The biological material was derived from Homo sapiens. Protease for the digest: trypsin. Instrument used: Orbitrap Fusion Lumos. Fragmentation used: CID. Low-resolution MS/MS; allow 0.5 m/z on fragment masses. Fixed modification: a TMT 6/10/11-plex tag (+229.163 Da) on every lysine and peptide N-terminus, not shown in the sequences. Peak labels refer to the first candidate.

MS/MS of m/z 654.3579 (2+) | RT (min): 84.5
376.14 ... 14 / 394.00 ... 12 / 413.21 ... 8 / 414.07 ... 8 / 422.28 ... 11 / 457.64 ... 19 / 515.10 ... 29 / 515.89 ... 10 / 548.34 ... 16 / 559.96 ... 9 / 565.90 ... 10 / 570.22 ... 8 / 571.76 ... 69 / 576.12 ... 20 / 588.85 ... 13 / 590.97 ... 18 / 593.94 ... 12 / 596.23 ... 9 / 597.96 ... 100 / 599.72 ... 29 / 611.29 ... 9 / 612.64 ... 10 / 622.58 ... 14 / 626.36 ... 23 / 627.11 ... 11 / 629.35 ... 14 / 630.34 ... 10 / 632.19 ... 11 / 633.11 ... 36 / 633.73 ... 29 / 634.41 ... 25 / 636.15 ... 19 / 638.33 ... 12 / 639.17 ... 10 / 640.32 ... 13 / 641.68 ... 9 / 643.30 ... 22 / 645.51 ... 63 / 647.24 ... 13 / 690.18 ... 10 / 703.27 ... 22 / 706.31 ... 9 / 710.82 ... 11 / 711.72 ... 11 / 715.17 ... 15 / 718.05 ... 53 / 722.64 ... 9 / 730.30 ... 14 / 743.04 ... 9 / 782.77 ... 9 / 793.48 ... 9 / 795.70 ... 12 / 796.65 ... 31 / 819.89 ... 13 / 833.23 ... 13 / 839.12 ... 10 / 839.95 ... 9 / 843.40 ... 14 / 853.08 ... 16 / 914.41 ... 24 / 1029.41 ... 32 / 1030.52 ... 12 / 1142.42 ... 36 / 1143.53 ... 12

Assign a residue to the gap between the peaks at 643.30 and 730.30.
Taking the difference yields 87.00, in agreement with serine (S), residue mass 87.03.

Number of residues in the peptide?
It contains 11 residues.

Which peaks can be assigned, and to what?
- 394.00: y3 +DIM[+15.9949]
- 414.07: b2 +AI
- 515.10: b3 +T
- 643.30: b5 +GA
- 730.30: b6 +S
- 843.40: b7 +L
- 914.41: b8 +A
- 1029.41: b9 +D
- 1142.42: b10 +I
- 645.51: p-18^2+
- 1030.52: b9 isotope
- 1143.53: b10 isotope

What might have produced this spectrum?
AITGASLADIM[+15.9949] [99%]

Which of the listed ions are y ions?
y3.